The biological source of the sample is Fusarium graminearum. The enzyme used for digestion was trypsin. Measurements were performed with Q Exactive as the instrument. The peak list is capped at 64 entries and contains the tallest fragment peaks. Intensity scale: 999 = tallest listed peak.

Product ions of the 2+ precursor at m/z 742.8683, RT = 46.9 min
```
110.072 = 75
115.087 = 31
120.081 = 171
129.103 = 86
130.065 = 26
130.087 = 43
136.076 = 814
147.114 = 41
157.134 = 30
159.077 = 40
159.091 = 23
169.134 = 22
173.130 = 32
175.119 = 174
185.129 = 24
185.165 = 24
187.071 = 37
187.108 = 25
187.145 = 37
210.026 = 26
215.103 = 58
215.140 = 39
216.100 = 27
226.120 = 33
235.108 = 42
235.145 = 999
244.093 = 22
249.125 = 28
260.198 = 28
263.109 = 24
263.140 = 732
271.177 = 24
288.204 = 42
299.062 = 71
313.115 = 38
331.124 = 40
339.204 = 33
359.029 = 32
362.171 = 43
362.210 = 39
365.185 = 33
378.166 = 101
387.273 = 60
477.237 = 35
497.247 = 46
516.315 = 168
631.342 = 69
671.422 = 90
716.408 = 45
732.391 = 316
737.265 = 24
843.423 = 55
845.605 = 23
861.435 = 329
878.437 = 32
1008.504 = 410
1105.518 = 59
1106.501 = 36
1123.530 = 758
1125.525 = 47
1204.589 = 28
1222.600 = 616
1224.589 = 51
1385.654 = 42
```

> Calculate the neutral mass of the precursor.
Neutral mass = 2 × (m/z − 1.00728) = 1483.722 Da.

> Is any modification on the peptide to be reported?
Negative.

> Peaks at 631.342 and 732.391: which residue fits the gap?
The gap equals 101.049 and corresponds to threonine (T), which has a residue mass of 101.048.

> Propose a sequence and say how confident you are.
VYVDFETDEVIR
Confidence in the match: 99%

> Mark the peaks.
y1 +R = 175.12, y2 +I = 288.20, y3 +V = 387.27, y4 +E = 516.32, y5 +D = 631.34, y6 +T = 732.39, y7 +E = 861.44, y8 +F = 1008.50, y9 +D = 1123.53, y10 +V = 1222.60, y11 +Y = 1385.65, b2 +VY = 263.14, b3 +V = 362.21, b4 +D = 477.24, y2-NH3 = 271.18, y7-H2O = 843.42, y9-H2O = 1105.52, y9-NH3 = 1106.50, y10-H2O = 1204.59, a2 = 235.15, int. VD-CO = 187.11, int. VD = 215.10, int. VDF = 362.17, int. YVD = 378.17, imm F = 120.08, imm Y = 136.08

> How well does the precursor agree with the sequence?
A theoretical m/z of 742.8670 puts the error at +1.7 ppm.

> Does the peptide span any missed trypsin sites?
None.